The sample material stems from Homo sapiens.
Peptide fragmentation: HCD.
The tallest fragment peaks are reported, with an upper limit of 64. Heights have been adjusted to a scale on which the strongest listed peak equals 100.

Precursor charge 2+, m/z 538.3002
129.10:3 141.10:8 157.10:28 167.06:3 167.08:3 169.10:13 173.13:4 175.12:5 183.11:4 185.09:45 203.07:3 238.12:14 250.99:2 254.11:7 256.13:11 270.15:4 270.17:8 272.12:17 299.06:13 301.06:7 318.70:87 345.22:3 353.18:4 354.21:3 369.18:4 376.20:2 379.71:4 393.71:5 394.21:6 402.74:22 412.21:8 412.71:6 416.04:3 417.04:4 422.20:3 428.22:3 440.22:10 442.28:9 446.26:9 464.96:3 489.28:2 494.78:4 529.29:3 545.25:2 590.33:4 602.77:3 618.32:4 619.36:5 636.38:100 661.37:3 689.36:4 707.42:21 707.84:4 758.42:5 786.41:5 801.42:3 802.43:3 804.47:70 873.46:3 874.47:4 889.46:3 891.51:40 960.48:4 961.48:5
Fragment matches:
ion	m/z
y_1 +R	175.12
y_3 +GL	345.22
y_4 +P	442.28
y_5(2+) +P	270.17
y_6 +P	636.38
y_6(2+)	318.70
y_7 +A	707.42
y_7(2+)	354.21
y_8 +P	804.47
y_8(2+)	402.74
y_9 +S	891.51
y_9(2+)	446.26
y_10(2+) +P	494.78
b_2 +SP	185.09
b_3 +S	272.12
b_4 +P	369.18
b_5 +A	440.22
y_6-17	619.36
b_2-18	167.08
b_3-18	254.11
b_5-18	422.20
a_2	157.10
parent-18(2+)	529.29
int(PA-28)	141.10
int(PA)	169.10
int(SPA-18)	238.12
int(SPA)	256.13
int(PSPA)	353.18
Rank 1: SPSPAPPPGLR
Confidence in the match: very high
Other contenders: none
Monoisotopic mass: 1074.5822 Da
Precursor error: +3.4 ppm
Source protein: Spindlin interactor and repressor of chromatin-binding protein (SPINDOC, Q9BUA3)
Protein positions: 308-318
Protein's organism: Homo sapiens
Residues whose order the peaks leave open: G9-L10